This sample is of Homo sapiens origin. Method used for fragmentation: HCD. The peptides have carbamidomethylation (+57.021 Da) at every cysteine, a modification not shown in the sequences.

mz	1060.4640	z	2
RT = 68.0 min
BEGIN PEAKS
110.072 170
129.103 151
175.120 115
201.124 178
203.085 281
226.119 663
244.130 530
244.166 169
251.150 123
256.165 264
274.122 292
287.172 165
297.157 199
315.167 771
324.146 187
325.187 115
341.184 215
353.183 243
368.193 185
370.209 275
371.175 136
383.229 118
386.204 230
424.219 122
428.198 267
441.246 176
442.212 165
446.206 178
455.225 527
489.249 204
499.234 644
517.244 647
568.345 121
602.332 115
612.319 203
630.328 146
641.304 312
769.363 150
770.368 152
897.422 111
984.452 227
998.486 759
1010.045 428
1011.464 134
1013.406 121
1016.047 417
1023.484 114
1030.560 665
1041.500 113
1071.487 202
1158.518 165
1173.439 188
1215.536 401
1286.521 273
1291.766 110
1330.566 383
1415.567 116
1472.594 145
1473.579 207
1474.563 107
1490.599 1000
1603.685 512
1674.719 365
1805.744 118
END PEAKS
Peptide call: GSVAMAICDGSSSQQWHLEG (high, 99%)
PTMs: only the fixed ones | Formula: C87H134N26O32S2 | Calculated monoisotopic mass: 2118.9099 Da | Explained intensity: 61% | Bonds covered: 14 of 19 | Source protein: Polypeptide N-acetylgalactosaminyltransferase 11 (GALNT11, Q8NCW6) | Taxon: Homo sapiens | Precursor neutral mass: 2118.913 Da
Matched peaks:
BEGIN PEAKS
110.072 170 "immonium H"
129.103 151 "?"
175.120 115 "?"
201.124 178 "?"
203.085 281 "int(AM)"
226.119 663 "b3-H2O"
244.130 530 "b3"
244.166 169 "?"
251.150 123 "int(HL)"
256.165 264 "?"
274.122 292 "int(IC)"
287.172 165 "a4"
297.157 199 "b4-H2O"
315.167 771 "b4"
324.146 187 "int(WH)"
325.187 115 "?"
341.184 215 "?"
353.183 243 "?"
368.193 185 "?"
370.209 275 "?"
371.175 136 "?"
383.229 118 "?"
386.204 230 "?"
424.219 122 "?"
428.198 267 "b5-H2O"
441.246 176 "?"
442.212 165 "?"
446.206 178 "b5"
455.225 527 "y4"
489.249 204 "a6"
499.234 644 "b6-H2O"
517.244 647 "b6"
568.345 121 "?"
602.332 115 "a7"
612.319 203 "b7-H2O"
630.328 146 "b7"
641.304 312 "y5"
769.363 150 "y6"
770.368 152 "?"
897.422 111 "y7"
984.452 227 "y8"
998.486 759 "?"
1010.045 428 "?"
1011.464 134 "?"
1013.406 121 "?"
1016.047 417 "?"
1023.484 114 "?"
1030.560 665 "?"
1041.500 113 "?"
1071.487 202 "y9"
1158.518 165 "y10"
1173.439 188 "?"
1215.536 401 "y11"
1286.521 273 "?"
1291.766 110 "?"
1330.566 383 "y12"
1415.567 116 "?"
1472.594 145 "y13-H2O"
1473.579 207 "y13-NH3"
1474.563 107 "?"
1490.599 1000 "y13"
1603.685 512 "y14"
1674.719 365 "y15"
1805.744 118 "y16"
END PEAKS